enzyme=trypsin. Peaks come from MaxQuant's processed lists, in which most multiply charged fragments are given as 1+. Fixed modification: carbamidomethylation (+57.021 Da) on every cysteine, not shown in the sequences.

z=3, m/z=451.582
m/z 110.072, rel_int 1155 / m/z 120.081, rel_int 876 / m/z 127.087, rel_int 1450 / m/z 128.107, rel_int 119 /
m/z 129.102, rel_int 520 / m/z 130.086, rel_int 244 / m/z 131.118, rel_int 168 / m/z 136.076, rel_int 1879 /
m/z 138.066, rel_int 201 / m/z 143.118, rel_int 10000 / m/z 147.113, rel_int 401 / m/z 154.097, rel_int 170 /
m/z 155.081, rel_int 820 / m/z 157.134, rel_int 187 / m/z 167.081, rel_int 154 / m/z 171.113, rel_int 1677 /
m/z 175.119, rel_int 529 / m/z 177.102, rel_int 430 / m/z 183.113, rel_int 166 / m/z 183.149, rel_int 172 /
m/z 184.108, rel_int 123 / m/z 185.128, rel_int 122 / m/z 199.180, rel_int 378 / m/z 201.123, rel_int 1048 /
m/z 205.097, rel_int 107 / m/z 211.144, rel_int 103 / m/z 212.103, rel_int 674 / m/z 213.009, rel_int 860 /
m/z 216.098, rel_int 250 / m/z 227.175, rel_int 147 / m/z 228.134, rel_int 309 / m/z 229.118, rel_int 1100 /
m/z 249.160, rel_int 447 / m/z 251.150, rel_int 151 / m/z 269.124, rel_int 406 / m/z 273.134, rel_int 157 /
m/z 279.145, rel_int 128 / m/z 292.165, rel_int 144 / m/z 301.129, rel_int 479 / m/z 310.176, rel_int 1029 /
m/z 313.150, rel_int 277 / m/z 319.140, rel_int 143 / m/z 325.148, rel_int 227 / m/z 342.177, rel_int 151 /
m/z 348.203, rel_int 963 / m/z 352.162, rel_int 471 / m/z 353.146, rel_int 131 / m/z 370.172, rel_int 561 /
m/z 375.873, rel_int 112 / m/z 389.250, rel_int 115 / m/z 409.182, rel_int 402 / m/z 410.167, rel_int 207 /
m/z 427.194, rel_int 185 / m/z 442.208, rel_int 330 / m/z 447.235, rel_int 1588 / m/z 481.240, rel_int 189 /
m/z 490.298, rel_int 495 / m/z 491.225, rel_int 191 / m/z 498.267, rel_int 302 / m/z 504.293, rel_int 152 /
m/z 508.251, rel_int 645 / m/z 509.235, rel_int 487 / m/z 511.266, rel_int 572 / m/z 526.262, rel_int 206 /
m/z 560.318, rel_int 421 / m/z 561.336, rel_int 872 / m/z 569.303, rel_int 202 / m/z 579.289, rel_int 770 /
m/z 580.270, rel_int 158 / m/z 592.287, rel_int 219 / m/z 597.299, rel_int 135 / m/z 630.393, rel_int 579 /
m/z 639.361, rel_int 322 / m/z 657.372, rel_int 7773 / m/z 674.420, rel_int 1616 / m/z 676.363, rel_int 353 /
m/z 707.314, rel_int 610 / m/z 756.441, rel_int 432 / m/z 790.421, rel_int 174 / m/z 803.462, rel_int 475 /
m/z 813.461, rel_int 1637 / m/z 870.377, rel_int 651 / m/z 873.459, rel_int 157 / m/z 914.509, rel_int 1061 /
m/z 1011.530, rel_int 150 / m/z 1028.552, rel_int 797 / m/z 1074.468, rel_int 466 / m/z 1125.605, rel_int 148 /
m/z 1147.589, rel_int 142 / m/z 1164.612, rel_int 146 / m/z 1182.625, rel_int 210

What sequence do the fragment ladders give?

A precursor at m/z 451.582 with charge 3+ means a neutral mass of 1351.724 Da.

y series read C-terminus first; origin at water plus a proton (19.018):
y1 147.113: +128.095 = K
y2 310.176: +163.063 = Y
y3 447.235: +137.059 = H
y4 560.318: +113.083 = L/I
y5 657.372: +97.054 = P
y6 756.441: +99.069 = V
y7 813.461: +57.020 = G
y8 914.509: +101.048 = T
y9 1028.552: +114.043 = N
y10 1125.605: +97.053 = P
y11 1182.625: +57.020 = G
Taking the last y ion from MH+ leaves 170.11 = a gap that could be A + V, or G + L/I

The b ladder begins at 1.007 (a proton) and is read from the N-terminus:
b2 171.113: +170.106 = a gap that could be A + V, or G + L/I
b3 228.134: +57.021 = G
b? 597.299: +369.165 = a stretch of undetermined residues

What the steps support is <gap 170.106>GPNTGVPLHYK; they leave the rest open. Each L may be isoleucine.

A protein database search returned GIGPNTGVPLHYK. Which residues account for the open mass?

GI accounts for the 170.106 gap (calc. 170.106).
Calculated mass 1351.725 Da; observed 1351.724 Da.

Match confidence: 0.99
Fragment matches:
- imm H, 110.072
- GP-28 internal, 127.087
- y_1-18, 129.102
- y_1-17, 130.086
- imm Y, 136.076
- a_2, 143.118
- y_1, 147.113
- GP internal, 155.081
- b_2, 171.113
- PL-28 internal, 183.149
- PN-28 internal, 184.108
- PL internal, 211.144
- PN internal, 212.103
- NT internal, 216.098
- b_3, 228.134
- LH internal, 251.150
- GPN internal, 269.124
- HY-28 internal, 273.134
- y_2-18, 292.165
- HY internal, 301.129
- y_2, 310.176
- PNT internal, 313.150
- PLH internal, 348.203
- GPNT internal, 370.172
- y_10^3, 375.873
- y_3, 447.235
- PLHY internal, 511.266
- y_4, 560.318
- a_7, 569.303
- b_7-18, 579.289
- b_7-17, 580.270
- b_7, 597.299
- y_5, 657.372
- y_6, 756.441
- y_7, 813.461
- y_8, 914.509
- y_9-17, 1011.530
- y_9, 1028.552
- y_10, 1125.605
- y_11-18, 1164.612
- y_11, 1182.625